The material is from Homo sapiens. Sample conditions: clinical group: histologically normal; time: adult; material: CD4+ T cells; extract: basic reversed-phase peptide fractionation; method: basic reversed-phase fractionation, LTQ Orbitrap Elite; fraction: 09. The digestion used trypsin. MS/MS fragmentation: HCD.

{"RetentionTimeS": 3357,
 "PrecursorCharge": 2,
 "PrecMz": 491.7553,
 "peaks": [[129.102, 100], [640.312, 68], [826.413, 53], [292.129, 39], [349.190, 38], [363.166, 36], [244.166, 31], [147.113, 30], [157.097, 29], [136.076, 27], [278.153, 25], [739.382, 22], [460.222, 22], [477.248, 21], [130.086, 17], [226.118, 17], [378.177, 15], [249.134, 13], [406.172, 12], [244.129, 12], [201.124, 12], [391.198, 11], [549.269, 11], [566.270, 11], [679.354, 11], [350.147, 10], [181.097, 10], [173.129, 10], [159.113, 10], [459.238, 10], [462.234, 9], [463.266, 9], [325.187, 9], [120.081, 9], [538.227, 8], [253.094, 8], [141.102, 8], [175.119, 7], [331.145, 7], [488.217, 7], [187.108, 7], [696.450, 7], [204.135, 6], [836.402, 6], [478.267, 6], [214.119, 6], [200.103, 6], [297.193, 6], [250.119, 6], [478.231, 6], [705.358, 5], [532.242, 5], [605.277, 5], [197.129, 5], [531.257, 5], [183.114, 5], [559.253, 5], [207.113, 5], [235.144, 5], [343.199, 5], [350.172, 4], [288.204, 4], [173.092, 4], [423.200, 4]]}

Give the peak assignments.
a1 (129.102), y5 (640.312), y7 (826.413), int(YQ) (292.129), y3 (349.190), int(YQA) (363.166), y1 (147.113), b1 (157.097), immonium Y (136.076), y2 (278.153), y6 (739.382), y4-NH3 (460.222), y4 (477.248), y1-NH3 (130.086), b2-H2O (226.118), b2 (244.129), int(VYQ) (391.198), int(SV-CO) (159.113), y4-H2O (459.238), int(VYQA) (462.234), b3-H2O (325.187), int(QAM) (331.145), int(SV) (187.108), b7 (836.402), int(QA) (200.103), int(SVYQ) (478.231), b6 (705.358), b3 (343.199), int(SVY) (350.172)

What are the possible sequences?
[+43.0058]-LSVYQAMK (0.99)